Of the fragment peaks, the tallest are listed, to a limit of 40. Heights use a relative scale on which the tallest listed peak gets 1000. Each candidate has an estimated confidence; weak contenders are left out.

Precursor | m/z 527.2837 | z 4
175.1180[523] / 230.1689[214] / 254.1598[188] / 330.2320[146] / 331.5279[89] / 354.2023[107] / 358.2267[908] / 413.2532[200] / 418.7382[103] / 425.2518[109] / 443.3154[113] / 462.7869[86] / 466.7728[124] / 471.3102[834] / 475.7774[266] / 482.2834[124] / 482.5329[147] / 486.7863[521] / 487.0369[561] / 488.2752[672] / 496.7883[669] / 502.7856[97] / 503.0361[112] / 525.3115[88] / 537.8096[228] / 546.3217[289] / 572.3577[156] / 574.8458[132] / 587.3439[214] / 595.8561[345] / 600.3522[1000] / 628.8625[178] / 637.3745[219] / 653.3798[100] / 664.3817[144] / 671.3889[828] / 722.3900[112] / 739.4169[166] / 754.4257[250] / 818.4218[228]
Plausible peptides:
1. [TMT6plex]-QLEAM[Oxidation]VVPRPIS[Phospho]RER, probability 0.99
PTMs: a TMT 6/10/11-plex tag on the N-terminus, oxidation on M5 and phosphorylation on S12
Elemental formula: C84[13C]4H154N26[15N]O28PS
Calculated monoisotopic mass: 2105.1020 Da
Precursor mass error: +1.8 ppm
Explained intensity: 62%
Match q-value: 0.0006
Source protein: Uncharacterized protein (CHLRE_04g217914v5, A0A2K3DTF4)
Organism: Chlamydomonas reinhardtii
Neutral mass: 2105.106 Da
Order taken from the database: V6-E14
Peak annotations: y1 = 175.1180, b1 = 358.2267, b2 = 471.3102, b3 = 600.3522, b4 = 671.3889, b5 = 818.4218, y6-H3PO4 = 739.4169, y8-H3PO4(2+) = 496.7883, y9-H3PO4(2+) = 546.3217, y10-H3PO4(2+) = 595.8561, b4-H2O = 653.3798, b5-CH4SO = 754.4257, a1 = 330.2320, a2 = 443.3154, a3 = 572.3577, precursor-H3PO4(4+) = 502.7856, int. PR = 254.1598, tag ion = 230.1689, precursor-H3PO4(4+)+i = 503.0361

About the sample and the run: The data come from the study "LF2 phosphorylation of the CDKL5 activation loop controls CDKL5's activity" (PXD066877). The sample is from Chlamydomonas reinhardtii. Sample details: method: TMT 6-plex, Q Exactive Plus. The digestion used trypsin. Precursor fragmentation: HCD.